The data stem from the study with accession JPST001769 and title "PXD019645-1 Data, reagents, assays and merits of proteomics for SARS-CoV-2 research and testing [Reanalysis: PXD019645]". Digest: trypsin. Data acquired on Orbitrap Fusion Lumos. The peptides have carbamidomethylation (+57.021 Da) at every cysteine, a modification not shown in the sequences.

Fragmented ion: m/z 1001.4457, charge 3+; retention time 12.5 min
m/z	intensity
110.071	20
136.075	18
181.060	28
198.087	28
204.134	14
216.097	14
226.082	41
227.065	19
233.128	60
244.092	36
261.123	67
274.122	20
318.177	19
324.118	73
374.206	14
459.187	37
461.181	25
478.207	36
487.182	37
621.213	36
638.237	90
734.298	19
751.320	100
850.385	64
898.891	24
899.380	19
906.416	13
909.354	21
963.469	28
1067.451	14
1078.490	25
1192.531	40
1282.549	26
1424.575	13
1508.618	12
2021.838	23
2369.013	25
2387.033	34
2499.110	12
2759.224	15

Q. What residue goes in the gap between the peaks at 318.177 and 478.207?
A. The match is cysteine (C) with carbamidomethylation: gap 160.030, residue mass 160.031.

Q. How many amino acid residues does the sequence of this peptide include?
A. Residues: 25.

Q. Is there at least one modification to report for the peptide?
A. Nope.

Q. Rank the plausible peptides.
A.
  QDPYIASMEHHTDWVNDIVLCCNGK 0.99

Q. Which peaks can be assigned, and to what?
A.
m/z 751.320: y6
m/z 638.237: y5
m/z 324.118: b3-NH3
m/z 261.123: int(PY)
m/z 850.385: y7
m/z 233.128: int(PY-CO)
m/z 226.082: b2-H2O
m/z 1192.531: y10
m/z 487.182: b4-NH3
m/z 244.092: b2
m/z 621.213: y5-NH3
m/z 478.207: y4
m/z 963.469: y8
m/z 461.181: y4-NH3
m/z 1078.490: y9
m/z 2369.013: y20-NH3
m/z 2021.838: b17-H2O
m/z 274.122: int(LC)
m/z 110.071: imm(H)
m/z 227.065: b2-NH3
m/z 734.298: y6-NH3
m/z 318.177: y3
m/z 136.075: imm(Y)
m/z 2759.224: y23
m/z 216.097: a2
m/z 374.206: int(PYI)
m/z 204.134: y2
m/z 1508.618: b13-NH3
m/z 2499.110: y21